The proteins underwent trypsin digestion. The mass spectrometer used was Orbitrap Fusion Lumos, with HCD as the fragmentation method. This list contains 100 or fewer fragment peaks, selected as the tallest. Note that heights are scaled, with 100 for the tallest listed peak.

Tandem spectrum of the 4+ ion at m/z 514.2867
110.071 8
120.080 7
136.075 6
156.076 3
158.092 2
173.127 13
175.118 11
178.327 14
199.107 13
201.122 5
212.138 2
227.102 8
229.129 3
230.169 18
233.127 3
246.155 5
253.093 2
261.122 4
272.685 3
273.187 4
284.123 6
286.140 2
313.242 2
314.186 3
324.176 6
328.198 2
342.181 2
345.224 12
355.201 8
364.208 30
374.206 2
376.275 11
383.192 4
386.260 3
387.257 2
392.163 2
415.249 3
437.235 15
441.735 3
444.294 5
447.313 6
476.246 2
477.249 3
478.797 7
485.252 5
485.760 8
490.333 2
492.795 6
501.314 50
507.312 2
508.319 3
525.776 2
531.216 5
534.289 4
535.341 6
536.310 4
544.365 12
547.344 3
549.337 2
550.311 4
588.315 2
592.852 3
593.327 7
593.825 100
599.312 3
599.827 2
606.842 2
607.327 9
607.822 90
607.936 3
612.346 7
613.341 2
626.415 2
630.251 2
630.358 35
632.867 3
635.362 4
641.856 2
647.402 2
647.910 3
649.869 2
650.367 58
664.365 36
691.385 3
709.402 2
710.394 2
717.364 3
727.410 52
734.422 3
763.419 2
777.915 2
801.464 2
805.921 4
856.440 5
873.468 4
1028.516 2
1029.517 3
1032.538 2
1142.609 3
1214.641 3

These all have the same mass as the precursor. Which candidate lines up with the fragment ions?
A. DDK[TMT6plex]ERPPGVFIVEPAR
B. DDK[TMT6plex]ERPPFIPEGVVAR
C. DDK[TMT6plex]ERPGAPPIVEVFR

Answer: B (DDK[TMT6plex]ERPPFIPEGVVAR). Matched b and y ions: 9 for A, 19 for B and 7 for C.

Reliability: 99%
Assigned peaks: immonium F = 120.080, y1-NH3 = 158.092, y1 = 175.118, int PE-CO = 199.107, int PE = 227.102, y2-NH3 = 229.129, intact tag = 230.169, y2 = 246.155, int PEG = 284.123, int EGV = 286.140, b6+++ = 324.176, y3-NH3 = 328.198, int PPF = 342.181, y3 = 345.224, y7-H2O++ = 355.201, y7++ = 364.208, int PEGV = 383.192, b5++ = 437.235, y4 = 444.294, b6-NH3++ = 477.249, b6++ = 485.760, y5 = 501.314, b7-NH3++ = 525.776, b7++ = 534.289, b3 = 588.315, b8-NH3++ = 599.312, b8++ = 607.822, y6-H2O = 612.346, y6 = 630.358, b9++ = 664.365, y7-H2O = 709.402, b4 = 717.364, y7 = 727.410, b12++ = 805.921, b5-NH3 = 856.440, b5 = 873.468, b8 = 1214.641